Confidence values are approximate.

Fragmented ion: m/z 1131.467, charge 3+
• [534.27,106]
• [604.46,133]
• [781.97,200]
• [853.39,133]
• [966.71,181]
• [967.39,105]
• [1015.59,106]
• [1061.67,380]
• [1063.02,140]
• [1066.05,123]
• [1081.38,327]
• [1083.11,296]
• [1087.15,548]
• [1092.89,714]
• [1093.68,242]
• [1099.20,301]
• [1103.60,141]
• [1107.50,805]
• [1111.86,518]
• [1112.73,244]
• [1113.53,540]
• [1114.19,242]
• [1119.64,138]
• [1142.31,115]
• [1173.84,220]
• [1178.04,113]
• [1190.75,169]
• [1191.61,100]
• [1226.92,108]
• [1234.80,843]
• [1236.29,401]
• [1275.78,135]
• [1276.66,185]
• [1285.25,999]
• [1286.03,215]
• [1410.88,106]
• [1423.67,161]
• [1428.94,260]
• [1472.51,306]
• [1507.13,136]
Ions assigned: 534.27 = y5, 1063.02 = y21-H3PO4(2+), 1081.38 = b12-H2O, 1092.89 = b23-H3PO4(2+), 1099.20 = parent-H3PO4(3+), 1111.86 = y21(2+), 1142.31 = b23(2+) or y23-H3PO4(2+), 1234.80 = y24(2+), 1236.29 = y25-H3PO4(2+), 1285.25 = y25(2+), 1428.94 = y28(2+), 1472.51 = y29(2+)
Potential peptides:
- SSSTSSSTVTSSAGSEQQNQS(+79.97)SSGSESTDKGSSR (20%)
- SSSTSSSTVTSSAGSEQQNQSS(+79.97)SGSESTDKGSSR (15%)
- SSSTSSSTVTSSAGSEQQNQSSS(+79.97)GSESTDKGSSR (15%)
- SSSTSSSTVTSSAGS(+79.97)EQQNQSSSGSESTDKGSSR (10%)
Measured neutral mass: 3391.379 Da

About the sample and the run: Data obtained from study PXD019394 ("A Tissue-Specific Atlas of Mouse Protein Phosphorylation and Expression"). The biological material was derived from Mus musculus. Conditions of this sample: run type: fraction series; material: testis; extract: phosphopeptides, SCX-IMAC enrichment; fraction: 8. Digestion was done with trypsin. For these measurements the instrument was LTQ Orbitrap and fragmentation was done by CID. Fragment tolerance: 0.5 m/z.